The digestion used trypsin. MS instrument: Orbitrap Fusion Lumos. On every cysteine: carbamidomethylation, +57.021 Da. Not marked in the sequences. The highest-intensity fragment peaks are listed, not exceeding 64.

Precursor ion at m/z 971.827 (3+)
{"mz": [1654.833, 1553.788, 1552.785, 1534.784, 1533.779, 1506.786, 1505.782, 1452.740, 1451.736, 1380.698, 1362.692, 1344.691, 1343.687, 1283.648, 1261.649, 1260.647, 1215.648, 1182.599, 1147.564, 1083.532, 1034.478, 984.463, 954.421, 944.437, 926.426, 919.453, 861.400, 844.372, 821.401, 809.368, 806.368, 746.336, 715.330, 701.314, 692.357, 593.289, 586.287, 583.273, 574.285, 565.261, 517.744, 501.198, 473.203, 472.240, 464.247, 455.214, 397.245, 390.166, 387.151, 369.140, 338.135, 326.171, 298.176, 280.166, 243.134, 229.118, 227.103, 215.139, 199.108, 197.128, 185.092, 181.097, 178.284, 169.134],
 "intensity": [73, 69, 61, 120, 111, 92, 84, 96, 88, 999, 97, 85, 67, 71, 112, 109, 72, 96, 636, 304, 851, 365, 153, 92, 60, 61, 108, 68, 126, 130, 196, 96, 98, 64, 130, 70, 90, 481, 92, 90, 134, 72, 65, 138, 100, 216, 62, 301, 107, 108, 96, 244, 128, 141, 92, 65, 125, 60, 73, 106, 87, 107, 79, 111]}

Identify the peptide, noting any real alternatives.
LEREYDLDLITTAPTVVYEVETTSR [99%]

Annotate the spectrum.
- y4, 464.247
- y5, 593.289
- y6, 692.357
- y7, 821.401
- y8, 984.463
- y9, 1083.532
- y10, 1182.599
- y11, 1283.648
- y12, 1380.698
- y13, 1451.736
- y14, 1552.785
- b2, 243.134
- b6, 806.368
- b7, 919.453
- b8, 1034.478
- b8^2, 517.744
- b9, 1147.564
- b9^2, 574.285
- b10, 1260.647
- b13, 1533.779
- y12-H2O, 1362.692
- y14-H2O, 1534.784
- b11-H2O, 1343.687
- a2, 215.139
- a13, 1505.782
- int PT-H2O, 181.097
- int PT, 199.108
- int DL, 229.118
- int PTV-H2O, 280.166
- int PTV, 298.176
- int PTVV, 397.245
- b10+i, 1261.649
- b11-H2O+i, 1344.691
- y13+i, 1452.740
- a13+i, 1506.786
- y14+i, 1553.788

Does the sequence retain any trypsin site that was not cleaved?
1 (after R3).